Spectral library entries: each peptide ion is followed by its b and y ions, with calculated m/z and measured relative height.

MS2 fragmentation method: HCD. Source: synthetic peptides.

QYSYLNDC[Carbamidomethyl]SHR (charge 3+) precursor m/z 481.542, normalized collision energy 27
> 175.119|0.140 (y_1)
> 200.109|0.010 (y_3^2+)
> 280.124|0.180 (y_4^2+)
> 292.129|0.060 (b_2)
> 312.178|0.110 (y_2)
> 337.637|0.180 (y_5^2+)
> 394.659|0.540 (y_6^2+)
> 399.210|0.300 (y_3)
> 451.201|1.000 (y_7^2+)
> 532.733|0.460 (y_8^2+)
> 542.225|0.050 (b_4)
> 559.241|0.350 (y_4)
> 576.249|0.790 (y_9^2+)
> 657.780|0.070 (y_10^2+)
> 674.267|0.440 (y_5)
> 788.310|0.550 (y_6)
> 901.394|0.200 (y_7)

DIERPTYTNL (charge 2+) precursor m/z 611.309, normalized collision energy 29
> 132.102|0.270 (y_1)
> 229.118|0.810 (b_2)
> 246.145|0.540 (y_2)
> 347.193|0.143 (y_3)
> 356.685|0.032 (b_6^2+)
> 358.161|0.048 (b_3)
> 438.217|0.079 (b_7^2+)
> 488.740|0.222 (b_8^2+)
> 510.256|0.032 (y_4)
> 514.262|0.492 (b_4)
> 545.762|0.079 (b_9^2+)
> 708.356|0.079 (y_6)
> 712.362|0.397 (b_6)
> 864.457|0.095 (y_7)
> 875.426|0.762 (b_7)
> 976.473|1.000 (b_8)
> 993.500|0.365 (y_8)
> 1090.516|0.508 (b_9)

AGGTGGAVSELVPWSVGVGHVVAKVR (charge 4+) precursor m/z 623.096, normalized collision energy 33
> 129.066|0.030 (b_2)
> 175.119|0.080 (y_1)
> 186.087|0.020 (b_3)
> 274.187|0.020 (y_2)
> 287.135|0.030 (b_4)
> 344.156|0.010 (b_5)
> 401.178|0.030 (b_6)
> 402.282|0.030 (y_3)
> 404.761|0.030 (y_7^2+)
> 433.272|0.030 (y_8^2+)
> 472.215|0.030 (b_7)
> 473.319|0.070 (y_4)
> 482.806|0.030 (y_9^2+)
> 497.625|0.410 (y_14^3+)
> 511.317|0.160 (y_10^2+)
> 560.851|0.130 (y_11^2+)
> 571.283|0.070 (b_8)
> 572.388|0.180 (y_5)
> 604.367|0.490 (y_12^2+)
> 658.315|0.020 (b_9)
> 671.456|0.100 (y_6)
> 697.407|0.280 (y_13^2+)
> 745.933|1.000 (y_14^2+)
> 787.358|0.190 (b_10)
> 795.467|0.060 (y_15^2+)
> 808.515|0.080 (y_7)
> 865.537|0.220 (y_8)
> 900.442|0.160 (b_11)
> 964.605|0.040 (y_9)
> 999.511|0.030 (b_12)
> 1021.627|0.200 (y_10)
> 1120.695|0.050 (y_11)
> 1207.727|0.140 (y_12)

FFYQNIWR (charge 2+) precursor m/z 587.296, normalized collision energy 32
> 175.119|0.120 (y_1)
> 295.144|0.240 (b_2)
> 361.198|0.160 (y_2)
> 440.227|0.030 (y_6^2+)
> 458.207|0.020 (b_3)
> 474.282|0.070 (y_3)
> 588.325|0.310 (y_4)
> 716.384|0.390 (y_5)
> 879.447|1.000 (y_6)
> 1026.516|0.170 (y_7)

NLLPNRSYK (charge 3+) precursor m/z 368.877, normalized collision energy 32
> 147.113|0.110 (y_1)
> 228.134|0.040 (b_2)
> 310.176|0.020 (y_2)
> 341.218|0.010 (b_3)
> 382.706|1.000 (y_6^2+)
> 397.208|0.020 (y_3)
> 439.248|0.070 (y_7^2+)
> 553.309|0.030 (y_4)
> 667.352|0.180 (y_5)
> 764.405|0.200 (y_6)

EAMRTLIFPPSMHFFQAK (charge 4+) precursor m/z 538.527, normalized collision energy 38
> 147.113|0.911 (y_1)
> 218.150|0.355 (y_2)
> 295.142|0.056 (b_5^2+)
> 389.206|0.144 (y_6^2+)
> 397.199|0.089 (y_10^3+)
> 488.229|0.167 (b_4)
> 493.277|0.333 (y_4)
> 498.242|0.078 (y_8^2+)
> 546.768|0.822 (y_9^2+)
> 589.276|0.189 (b_5)
> 595.295|1.000 (y_10^2+)
> 640.345|0.456 (y_5)
> 702.360|0.633 (b_6)
> 777.404|0.422 (y_6)
> 815.444|0.511 (b_7)
> 908.445|0.089 (y_7)
> 995.477|0.344 (y_8)
> 1092.530|0.622 (y_9)
> 1189.582|0.078 (y_10)